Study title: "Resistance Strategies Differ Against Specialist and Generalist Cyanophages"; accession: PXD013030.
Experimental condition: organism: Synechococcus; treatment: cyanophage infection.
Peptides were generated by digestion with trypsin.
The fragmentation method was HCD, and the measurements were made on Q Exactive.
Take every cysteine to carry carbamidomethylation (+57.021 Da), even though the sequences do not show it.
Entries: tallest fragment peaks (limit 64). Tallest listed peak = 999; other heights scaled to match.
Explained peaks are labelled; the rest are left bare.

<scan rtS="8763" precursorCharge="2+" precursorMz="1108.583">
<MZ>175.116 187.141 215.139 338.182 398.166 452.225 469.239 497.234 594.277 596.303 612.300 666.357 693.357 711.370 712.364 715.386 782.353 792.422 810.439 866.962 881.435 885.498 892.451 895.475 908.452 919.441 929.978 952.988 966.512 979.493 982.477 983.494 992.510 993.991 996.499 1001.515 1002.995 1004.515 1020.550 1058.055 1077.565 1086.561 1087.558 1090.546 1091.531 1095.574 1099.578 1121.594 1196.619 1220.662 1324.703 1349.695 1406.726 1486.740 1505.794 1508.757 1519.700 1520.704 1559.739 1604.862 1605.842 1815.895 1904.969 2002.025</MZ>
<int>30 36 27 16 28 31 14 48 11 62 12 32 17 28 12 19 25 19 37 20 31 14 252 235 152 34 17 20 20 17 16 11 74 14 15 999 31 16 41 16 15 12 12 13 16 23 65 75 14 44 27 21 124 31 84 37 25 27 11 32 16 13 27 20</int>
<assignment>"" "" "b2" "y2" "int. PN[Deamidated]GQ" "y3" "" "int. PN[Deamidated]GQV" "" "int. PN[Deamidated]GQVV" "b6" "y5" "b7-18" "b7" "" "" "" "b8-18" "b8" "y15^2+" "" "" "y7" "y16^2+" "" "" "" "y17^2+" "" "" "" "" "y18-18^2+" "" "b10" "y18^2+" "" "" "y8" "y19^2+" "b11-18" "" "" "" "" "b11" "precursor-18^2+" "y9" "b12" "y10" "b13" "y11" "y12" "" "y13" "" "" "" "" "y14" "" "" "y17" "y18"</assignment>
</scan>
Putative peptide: TLPN[Deamidated]GQVVGEVTKPETINYR, 99%
Mods: deamidation on N4
Molecular formula: C97H158N26O33
Bond coverage: 16 of 19
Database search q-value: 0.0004
Neutral mass: 2215.151 Da
Residues the ladder does not order: P14-E15, T16-I17, Y19-R20